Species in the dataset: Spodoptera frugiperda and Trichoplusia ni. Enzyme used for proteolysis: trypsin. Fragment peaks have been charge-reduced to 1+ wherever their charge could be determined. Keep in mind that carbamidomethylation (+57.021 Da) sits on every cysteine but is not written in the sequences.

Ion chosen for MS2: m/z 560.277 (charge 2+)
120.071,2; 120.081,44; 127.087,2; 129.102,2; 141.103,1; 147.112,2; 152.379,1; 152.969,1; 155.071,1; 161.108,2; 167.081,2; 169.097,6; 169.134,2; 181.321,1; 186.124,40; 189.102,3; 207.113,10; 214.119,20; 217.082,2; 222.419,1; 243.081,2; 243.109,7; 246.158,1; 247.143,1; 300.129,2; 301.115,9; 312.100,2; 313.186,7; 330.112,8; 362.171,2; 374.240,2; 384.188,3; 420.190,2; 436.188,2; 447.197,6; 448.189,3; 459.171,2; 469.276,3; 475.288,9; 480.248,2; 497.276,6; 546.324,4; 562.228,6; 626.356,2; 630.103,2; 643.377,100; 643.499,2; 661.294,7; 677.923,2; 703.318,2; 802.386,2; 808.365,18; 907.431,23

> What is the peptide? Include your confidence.
* [Gln->pyro-Glu]-QMSFPATNLK (confidence 99%)

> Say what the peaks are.
  147.11 y1+ +K
  374.24 y3+ +NL
  475.29 y4+ +T
  546.32 y5+ +A
  643.38 y6+ +P
  243.08 b2+ +[Gln->pyro-Glu]-QM
  330.11 b3+ +S
  129.10 y1-H2O+
  626.36 y6-NH3+
  313.19 y6-H2O++
  312.10 b3-H2O+
  459.17 b4-H2O+
  141.10 internal PA-CO
  169.10 internal PA
  384.19 internal PATN
  120.08 F immonium

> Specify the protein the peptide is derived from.
X-ray repair cross-complementing protein 5-like (LOC113508035, A0A7E5X2X3, Trichoplusia ni), residues 406 to 415; it is shared, with other genes numbering 2.

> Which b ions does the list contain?
b2 and b3.

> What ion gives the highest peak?
The ion observed at m/z 643.377 is y6+. It represents the last 6 residues (PATNLK), charge 1+.